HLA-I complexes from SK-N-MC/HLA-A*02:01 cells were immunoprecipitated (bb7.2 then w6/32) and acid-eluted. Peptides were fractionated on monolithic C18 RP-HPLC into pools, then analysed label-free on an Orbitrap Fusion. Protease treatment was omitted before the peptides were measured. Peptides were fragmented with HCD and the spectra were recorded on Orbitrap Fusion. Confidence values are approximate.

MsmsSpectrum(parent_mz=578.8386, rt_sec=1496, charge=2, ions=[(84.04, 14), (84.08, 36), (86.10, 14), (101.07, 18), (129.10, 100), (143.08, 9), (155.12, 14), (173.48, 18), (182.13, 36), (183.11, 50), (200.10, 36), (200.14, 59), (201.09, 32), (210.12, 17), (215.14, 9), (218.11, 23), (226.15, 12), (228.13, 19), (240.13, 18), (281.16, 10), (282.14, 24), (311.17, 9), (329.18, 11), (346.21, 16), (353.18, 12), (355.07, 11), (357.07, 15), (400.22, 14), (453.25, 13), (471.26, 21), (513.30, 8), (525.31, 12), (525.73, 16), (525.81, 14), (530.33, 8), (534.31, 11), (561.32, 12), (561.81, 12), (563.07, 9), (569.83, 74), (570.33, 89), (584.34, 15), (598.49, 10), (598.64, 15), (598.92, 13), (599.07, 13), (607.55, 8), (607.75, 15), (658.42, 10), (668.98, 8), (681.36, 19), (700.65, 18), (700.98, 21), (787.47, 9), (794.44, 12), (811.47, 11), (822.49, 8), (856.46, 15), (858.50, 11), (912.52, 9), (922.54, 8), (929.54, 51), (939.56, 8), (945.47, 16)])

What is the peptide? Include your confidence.
- QVAAEKAIKQA, 0.99

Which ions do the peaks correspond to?
84.04 is imm E-H2O, 84.08 is imm K-NH3, 86.10 is imm L/I, 101.07 is a1, 143.08 is int. AA, 200.10 is y2-H2O, 200.14 is a2, 201.09 is y2-NH3, 210.12 is b2-H2O, 218.11 is y2, 228.13 is b2, 281.16 is b3-H2O, 282.14 is b3-NH3, 329.18 is y3-NH3, 346.21 is y3, 353.18 is b4-NH3, 400.22 is int. AAEK, 513.30 is y5-NH3, 525.31 is b10-H2O^2+, 525.81 is b10-H2O^2+ 13C, 530.33 is y5, 534.31 is b10^2+, 569.83 is p-H2O^2+, 570.33 is p-NH3^2+, 658.42 is y6, 681.36 is b7-NH3, 787.47 is y7, 794.44 is b8-NH3, 811.47 is b8, 858.50 is y8, 912.52 is y9-NH3, 922.54 is b9-NH3, 929.54 is y9, 939.56 is b9